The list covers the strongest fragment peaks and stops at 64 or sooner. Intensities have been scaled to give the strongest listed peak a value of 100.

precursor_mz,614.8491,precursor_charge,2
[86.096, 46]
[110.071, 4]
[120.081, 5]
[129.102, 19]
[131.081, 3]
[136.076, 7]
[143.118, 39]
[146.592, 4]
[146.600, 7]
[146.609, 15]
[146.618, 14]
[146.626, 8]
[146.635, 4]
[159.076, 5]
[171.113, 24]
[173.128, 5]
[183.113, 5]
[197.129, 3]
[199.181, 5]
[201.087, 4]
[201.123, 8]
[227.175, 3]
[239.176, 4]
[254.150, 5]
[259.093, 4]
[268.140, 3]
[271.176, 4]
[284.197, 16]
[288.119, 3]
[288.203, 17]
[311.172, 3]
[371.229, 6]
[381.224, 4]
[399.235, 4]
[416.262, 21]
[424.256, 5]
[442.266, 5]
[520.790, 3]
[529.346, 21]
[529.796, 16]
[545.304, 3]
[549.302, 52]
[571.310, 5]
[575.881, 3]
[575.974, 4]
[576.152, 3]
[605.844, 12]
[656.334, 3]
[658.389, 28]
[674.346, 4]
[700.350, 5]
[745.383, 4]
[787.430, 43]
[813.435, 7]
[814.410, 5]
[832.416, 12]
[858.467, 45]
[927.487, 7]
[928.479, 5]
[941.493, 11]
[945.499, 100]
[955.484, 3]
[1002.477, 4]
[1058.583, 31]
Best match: GILSAEELQRL
ID confidence: almost certain
Chemical formula: C53H93N15O18; Monoisotopic mass: 1227.6823 Da; Organism: Homo sapiens
Assigned peaks:
[86.096, 46] (imm(L/I))
[110.071, 4] (unassigned)
[120.081, 5] (unassigned)
[129.102, 19] (unassigned)
[131.081, 3] (int(SA-CO))
[136.076, 7] (unassigned)
[143.118, 39] (a2)
[146.592, 4] (unassigned)
[146.600, 7] (unassigned)
[146.609, 15] (unassigned)
[146.618, 14] (unassigned)
[146.626, 8] (unassigned)
[146.635, 4] (unassigned)
[159.076, 5] (int(SA))
[171.113, 24] (b2)
[173.128, 5] (int(LS-CO))
[183.113, 5] (int(LS-H2O))
[197.129, 3] (unassigned)
[199.181, 5] (int(IL-CO))
[201.087, 4] (int(AE))
[201.123, 8] (int(LS))
[227.175, 3] (int(IL))
[239.176, 4] (unassigned)
[254.150, 5] (unassigned)
[259.093, 4] (int(EE))
[268.140, 3] (unassigned)
[271.176, 4] (y2-NH3)
[284.197, 16] (b3)
[288.119, 3] (int(SAE))
[288.203, 17] (y2)
[311.172, 3] (unassigned)
[371.229, 6] (b4)
[381.224, 4] (unassigned)
[399.235, 4] (y3-NH3)
[416.262, 21] (y3)
[424.256, 5] (b5-H2O)
[442.266, 5] (b5)
[520.790, 3] (y9-H2O++)
[529.346, 21] (y4)
[529.796, 16] (y9++)
[545.304, 3] (unassigned)
[549.302, 52] (b10++)
[571.310, 5] (b6)
[575.881, 3] (unassigned)
[575.974, 4] (unassigned)
[576.152, 3] (unassigned)
[605.844, 12] (precursor-H2O++)
[656.334, 3] (unassigned)
[658.389, 28] (y5)
[674.346, 4] (unassigned)
[700.350, 5] (b7)
[745.383, 4] (unassigned)
[787.430, 43] (y6)
[813.435, 7] (b8)
[814.410, 5] (unassigned)
[832.416, 12] (unassigned)
[858.467, 45] (y7)
[927.487, 7] (y8-H2O)
[928.479, 5] (y8-NH3)
[941.493, 11] (b9)
[945.499, 100] (y8)
[955.484, 3] (unassigned)
[1002.477, 4] (unassigned)
[1058.583, 31] (y9)

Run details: The sample comes from Homo sapiens. Sample details: run type: fraction series; strain: SK-N-MC expressing HLA-A*02:01; material: cells; health: Ewing sarcoma; treatment: interferon gamma; dose: 100 IU/mL; time: 24 h; extract: HLA class I peptides (bb7.2 immunoprecipitation); fraction: 6. Take into account that no protease digestion was applied to these peptides. Acquisition: HCD on Orbitrap Fusion.